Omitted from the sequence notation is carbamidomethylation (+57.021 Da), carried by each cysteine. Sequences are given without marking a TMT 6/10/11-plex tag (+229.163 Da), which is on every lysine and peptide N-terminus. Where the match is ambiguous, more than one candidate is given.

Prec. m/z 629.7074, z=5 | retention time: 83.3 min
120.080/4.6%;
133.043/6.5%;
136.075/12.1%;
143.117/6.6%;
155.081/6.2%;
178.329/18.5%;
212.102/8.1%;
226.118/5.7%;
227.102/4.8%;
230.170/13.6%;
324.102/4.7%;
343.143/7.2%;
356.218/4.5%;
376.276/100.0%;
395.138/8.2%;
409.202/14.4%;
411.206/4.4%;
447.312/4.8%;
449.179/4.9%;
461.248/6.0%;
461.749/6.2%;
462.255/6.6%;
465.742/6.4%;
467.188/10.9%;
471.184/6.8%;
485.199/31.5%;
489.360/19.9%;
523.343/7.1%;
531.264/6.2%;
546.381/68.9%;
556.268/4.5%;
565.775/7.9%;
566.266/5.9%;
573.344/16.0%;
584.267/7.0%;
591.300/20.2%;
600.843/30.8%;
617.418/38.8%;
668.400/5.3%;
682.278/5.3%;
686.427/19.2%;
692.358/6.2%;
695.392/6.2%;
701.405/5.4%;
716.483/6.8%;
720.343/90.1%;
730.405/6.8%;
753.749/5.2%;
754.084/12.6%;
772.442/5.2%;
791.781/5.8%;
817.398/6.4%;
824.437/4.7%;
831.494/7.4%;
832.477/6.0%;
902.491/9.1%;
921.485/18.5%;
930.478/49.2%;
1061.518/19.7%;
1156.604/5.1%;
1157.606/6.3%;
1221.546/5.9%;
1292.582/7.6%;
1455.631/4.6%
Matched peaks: y1 at 376.276; y2 at 489.360; y3 at 546.381; y4 at 617.418; y5 at 716.483; y11++ at 600.843; b2 at 462.255; b3 at 591.300; b4 at 720.343; b5 at 817.398; b6 at 930.478; b7 at 1061.518; b8 at 1221.546; b9 at 1292.582; internal-PG at 155.081; internal-PGA at 226.118; internal-EP at 227.102; internal-YC at 324.102; internal-CAY at 395.138; internal-PGAGSD at 485.199; imm. C(cam) at 133.043; imm. Y at 136.075; cleaved tag at 230.170
Rank 1: MTEEPLMCAYCVTEPGAGSDVAGIK (almost certain)
Modifications: only the fixed ones | Elemental formula: C128[13C]8H220N30[15N]2O44S4 | Monoisotopic mass: 3143.5053 Da | Bonds covered: 14 of 24 | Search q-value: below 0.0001 | Taxon: Homo sapiens | Observed mass: 3143.501 Da | Order taken from the database: M1-T2, Y10-E14, P15-D20

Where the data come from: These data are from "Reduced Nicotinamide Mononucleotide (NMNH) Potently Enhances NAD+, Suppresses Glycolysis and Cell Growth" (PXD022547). The sample was sourced from Homo sapiens. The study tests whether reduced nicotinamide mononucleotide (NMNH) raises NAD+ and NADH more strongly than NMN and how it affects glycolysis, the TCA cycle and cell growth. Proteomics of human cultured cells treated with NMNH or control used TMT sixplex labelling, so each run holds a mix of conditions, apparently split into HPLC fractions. Sample conditions: material: cultured cells. Proteins were cut into peptides with trypsin. For these measurements the instrument was Orbitrap Fusion Lumos and fragmentation was done by HCD.